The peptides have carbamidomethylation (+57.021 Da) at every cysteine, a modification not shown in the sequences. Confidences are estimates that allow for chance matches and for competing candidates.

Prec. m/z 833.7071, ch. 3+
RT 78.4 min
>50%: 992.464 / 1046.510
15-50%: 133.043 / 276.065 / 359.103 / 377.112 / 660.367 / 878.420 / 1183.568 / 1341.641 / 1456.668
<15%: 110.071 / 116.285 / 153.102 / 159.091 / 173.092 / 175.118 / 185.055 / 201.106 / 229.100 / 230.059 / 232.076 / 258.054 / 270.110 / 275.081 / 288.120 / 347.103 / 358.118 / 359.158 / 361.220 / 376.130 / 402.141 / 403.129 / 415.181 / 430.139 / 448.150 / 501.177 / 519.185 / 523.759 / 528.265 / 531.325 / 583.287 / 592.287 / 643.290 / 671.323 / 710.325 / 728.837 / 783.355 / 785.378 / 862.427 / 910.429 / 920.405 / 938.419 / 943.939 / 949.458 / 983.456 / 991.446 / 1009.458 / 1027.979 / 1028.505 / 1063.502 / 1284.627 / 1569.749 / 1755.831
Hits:
1) CNTAAPM(ox)WLN(-nh3)GTHPSSDEGIVSR (0.60)
Measured neutral mass: 2498.099 Da
Fragment assignments: 175.118 y1; 361.220 y3; 531.325 y5; 660.367 y6; 862.427 y8; 949.458 y9; 1046.510 y10; 523.759 y10(2+); 1183.568 y11; 592.287 y11(2+); 1284.627 y12; 1341.641 y13; 671.323 y13(2+); 275.081 b2; 376.130 b3; 1028.505 y10-18; 583.287 y11-18(2+); 258.054 b2-17; 358.118 b3-18; 359.103 b3-17; 430.139 b4-17; 501.177 b5-17; 133.043 a1; 173.092 internal TA; 415.181 internal DEGI; 110.071 H immonium; 159.091 W immonium

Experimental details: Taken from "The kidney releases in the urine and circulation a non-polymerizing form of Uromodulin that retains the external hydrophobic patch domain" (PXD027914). Derived from Homo sapiens. Experimental condition: material: urine; method: Orbitrap Exploris 480, FAIMS 3 compensation voltages, 180 min gradient. Proteins were digested with trypsin. Fragmentation = HCD.